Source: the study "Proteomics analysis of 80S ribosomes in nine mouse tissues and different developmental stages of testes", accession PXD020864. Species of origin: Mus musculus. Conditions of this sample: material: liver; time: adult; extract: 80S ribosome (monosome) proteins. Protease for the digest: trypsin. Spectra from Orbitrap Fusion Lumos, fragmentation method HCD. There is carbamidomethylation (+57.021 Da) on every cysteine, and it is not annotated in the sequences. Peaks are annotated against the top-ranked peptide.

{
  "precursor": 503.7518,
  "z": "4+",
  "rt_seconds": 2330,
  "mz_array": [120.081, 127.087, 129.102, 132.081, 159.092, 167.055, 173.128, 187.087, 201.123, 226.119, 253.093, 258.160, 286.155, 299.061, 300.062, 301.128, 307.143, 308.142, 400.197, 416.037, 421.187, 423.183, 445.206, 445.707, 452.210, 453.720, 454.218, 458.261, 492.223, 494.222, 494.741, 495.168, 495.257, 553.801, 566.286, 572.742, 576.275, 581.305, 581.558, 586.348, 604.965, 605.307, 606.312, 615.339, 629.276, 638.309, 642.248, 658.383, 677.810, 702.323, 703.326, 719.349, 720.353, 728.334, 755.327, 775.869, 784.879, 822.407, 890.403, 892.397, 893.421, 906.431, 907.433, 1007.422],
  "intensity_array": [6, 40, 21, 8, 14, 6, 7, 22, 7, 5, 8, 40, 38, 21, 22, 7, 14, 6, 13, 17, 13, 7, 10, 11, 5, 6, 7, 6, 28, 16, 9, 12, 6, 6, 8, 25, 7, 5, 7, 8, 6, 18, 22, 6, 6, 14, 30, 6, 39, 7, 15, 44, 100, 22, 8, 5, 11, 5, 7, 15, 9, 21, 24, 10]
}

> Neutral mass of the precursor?
Mass (neutral) 2010.978 Da, computed as (m/z − 1.00728) × 4.

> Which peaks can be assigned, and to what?
642.248: y4, 755.327: y5 +I, 892.397: y6 +H, 1007.422: y7 +D, 572.742: y8++ +H, 629.276: y9++ +I, 677.810: y10++ +P, 452.210: y10+++, 728.334: y11++ +T, 784.879: y12++ +L, 566.286: y13+++ +K, 906.431: y14++ +D, 453.720: y14++++, 638.309: y15+++ +T, 201.123: b2 +VT, 658.383: b6, 775.869: y12-H2O++, 173.128: a2, 458.261: internal-TDKL, 120.081: imm F

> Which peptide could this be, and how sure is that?
VTDKLTPIHDHIFCCR
Probability correct: 0.99
Close rivals: none close
Likely interfering peptide: VWNLANCK, 2+, precursor 502.75. Ions: 286.155: b2, 307.143: y2, 400.197: b3, 421.187: y3, 492.223: y4, 605.307: y5, 719.349: y6